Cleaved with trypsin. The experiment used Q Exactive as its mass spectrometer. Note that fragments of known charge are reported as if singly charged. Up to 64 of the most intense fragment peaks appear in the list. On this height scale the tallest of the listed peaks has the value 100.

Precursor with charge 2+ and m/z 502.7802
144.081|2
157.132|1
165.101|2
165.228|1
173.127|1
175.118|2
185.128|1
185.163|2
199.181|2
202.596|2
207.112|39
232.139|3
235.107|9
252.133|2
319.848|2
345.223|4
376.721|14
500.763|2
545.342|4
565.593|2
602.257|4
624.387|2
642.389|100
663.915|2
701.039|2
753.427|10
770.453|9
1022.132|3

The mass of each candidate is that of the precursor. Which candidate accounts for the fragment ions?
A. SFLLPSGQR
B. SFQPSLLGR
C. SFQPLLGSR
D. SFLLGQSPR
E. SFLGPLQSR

SFQPSLLGR, listed as B. b and y ions matched to peaks: 3 for A, 7 for B, 5 for C, 3 for D and 3 for E.

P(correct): 99%
Labelled peaks: 175.118 y1, 232.139 y2, 345.223 y3, 545.342 y5, 642.389 y6, 770.453 y7, 235.107 b2, 624.387 y6-H2O, 753.427 y7-NH3, 376.721 y7-H2O^2, 207.112 a2